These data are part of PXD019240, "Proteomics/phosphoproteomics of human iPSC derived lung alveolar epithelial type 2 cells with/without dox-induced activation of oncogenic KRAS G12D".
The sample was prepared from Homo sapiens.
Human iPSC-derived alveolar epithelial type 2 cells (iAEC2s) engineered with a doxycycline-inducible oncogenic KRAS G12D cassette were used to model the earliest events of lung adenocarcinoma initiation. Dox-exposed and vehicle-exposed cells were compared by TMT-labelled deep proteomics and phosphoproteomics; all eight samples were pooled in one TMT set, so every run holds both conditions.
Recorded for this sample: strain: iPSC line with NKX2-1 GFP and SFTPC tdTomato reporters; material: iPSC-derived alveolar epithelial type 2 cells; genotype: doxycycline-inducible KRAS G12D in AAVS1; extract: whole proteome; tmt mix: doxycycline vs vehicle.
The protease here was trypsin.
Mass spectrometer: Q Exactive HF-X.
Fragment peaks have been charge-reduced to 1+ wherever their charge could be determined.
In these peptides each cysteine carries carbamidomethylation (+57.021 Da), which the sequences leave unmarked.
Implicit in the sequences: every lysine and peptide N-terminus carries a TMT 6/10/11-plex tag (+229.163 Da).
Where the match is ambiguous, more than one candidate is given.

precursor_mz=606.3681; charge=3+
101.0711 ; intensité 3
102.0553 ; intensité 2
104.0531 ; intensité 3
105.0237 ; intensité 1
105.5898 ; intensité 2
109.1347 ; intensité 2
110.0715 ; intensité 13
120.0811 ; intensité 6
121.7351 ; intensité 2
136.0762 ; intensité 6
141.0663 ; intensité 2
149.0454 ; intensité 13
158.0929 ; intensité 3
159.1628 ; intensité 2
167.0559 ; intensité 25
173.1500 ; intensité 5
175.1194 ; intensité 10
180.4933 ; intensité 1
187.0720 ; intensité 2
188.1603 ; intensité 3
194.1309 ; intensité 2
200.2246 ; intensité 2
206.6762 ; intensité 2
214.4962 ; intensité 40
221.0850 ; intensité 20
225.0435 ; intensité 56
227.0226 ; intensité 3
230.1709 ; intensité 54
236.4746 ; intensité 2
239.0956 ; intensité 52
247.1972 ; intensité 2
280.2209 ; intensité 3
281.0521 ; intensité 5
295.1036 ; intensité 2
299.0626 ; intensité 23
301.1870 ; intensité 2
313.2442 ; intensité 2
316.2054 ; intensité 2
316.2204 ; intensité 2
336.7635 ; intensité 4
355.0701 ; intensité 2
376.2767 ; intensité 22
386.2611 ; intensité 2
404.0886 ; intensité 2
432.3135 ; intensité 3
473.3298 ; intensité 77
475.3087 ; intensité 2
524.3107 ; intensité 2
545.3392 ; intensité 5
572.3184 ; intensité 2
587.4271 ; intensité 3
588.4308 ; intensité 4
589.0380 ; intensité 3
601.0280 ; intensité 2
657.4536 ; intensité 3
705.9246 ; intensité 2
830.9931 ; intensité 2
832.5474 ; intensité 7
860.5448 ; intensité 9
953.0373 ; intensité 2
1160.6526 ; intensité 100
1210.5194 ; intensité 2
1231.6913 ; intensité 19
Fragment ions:
376.2767	y1 +K
473.3298	y2 +P
657.4536	y4 +AI
587.4271	b1 +K
860.5448	b3 +IC
1160.6526	b6 +AND
1231.6913	b7 +A
572.3184	b6-NH3++
832.5474	a3
230.1709	tag ion
Candidate sequences:
- KICANDAIPK (99%)
Intensity explained: 45% | Source protein: Translation machinery-associated protein 16 (TMA16, Q96EY4) | Position in protein: 160-169 | Order taken from the database: I2-C3, A4-D6